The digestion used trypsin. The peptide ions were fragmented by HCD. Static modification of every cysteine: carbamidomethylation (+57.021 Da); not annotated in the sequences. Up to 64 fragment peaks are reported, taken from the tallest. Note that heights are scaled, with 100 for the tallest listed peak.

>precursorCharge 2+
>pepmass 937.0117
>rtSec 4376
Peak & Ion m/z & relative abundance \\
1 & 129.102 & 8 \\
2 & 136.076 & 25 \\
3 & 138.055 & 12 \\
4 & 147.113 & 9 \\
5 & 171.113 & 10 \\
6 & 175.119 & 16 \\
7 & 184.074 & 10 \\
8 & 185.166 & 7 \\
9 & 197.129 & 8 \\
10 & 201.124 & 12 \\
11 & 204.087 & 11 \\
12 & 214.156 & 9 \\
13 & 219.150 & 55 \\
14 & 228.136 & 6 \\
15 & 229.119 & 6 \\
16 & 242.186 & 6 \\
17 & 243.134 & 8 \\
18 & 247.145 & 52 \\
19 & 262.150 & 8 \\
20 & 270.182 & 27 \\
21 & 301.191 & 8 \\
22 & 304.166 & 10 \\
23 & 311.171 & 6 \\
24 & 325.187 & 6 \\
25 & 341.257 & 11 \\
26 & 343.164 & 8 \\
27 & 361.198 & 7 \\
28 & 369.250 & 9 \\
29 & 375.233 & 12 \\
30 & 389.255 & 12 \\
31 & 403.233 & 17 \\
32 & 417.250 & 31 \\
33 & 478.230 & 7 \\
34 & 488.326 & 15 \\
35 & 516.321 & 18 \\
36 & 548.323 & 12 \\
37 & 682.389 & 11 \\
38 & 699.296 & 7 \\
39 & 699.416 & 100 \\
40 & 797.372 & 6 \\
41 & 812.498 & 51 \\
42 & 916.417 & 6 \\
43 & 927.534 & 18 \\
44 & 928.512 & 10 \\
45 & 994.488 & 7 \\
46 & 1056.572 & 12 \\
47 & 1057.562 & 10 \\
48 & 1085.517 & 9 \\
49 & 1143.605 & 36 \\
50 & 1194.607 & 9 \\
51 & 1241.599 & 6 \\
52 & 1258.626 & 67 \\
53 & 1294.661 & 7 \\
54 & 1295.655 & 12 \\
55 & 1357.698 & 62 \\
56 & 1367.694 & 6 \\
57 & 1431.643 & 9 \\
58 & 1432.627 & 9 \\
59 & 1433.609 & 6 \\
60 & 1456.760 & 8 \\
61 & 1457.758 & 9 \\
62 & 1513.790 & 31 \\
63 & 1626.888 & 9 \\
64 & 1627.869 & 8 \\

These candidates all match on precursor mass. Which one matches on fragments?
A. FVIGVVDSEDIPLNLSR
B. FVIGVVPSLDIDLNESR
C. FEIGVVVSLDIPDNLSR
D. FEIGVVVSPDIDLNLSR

The answer is FVIGVVDSEDIPLNLSR, option A. b and y ions matched to peaks: 16 for A, 10 for B, 3 for C and 4 for D.

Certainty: 99%
Peak assignments: {"internal IG": 171.113, "y1": 175.119, "internal LS": 201.124, "a2": 219.150, "internal LN": 228.136, "internal DI": 229.119, "b2": 247.145, "y2": 262.150, "internal VIG": 270.182, "internal PLN": 325.187, "internal VIGV": 369.250, "y3": 375.233, "a4": 389.255, "b4": 417.250, "a5": 488.326, "b5": 516.321, "y6-17": 682.389, "y6": 699.416, "y7": 812.498, "y8": 927.534, "y9": 1056.572, "y10": 1143.605, "y11-17": 1241.599, "y11": 1258.626, "y12": 1357.698, "y13": 1456.760, "y13+i": 1457.758, "y14": 1513.790, "y15": 1626.888}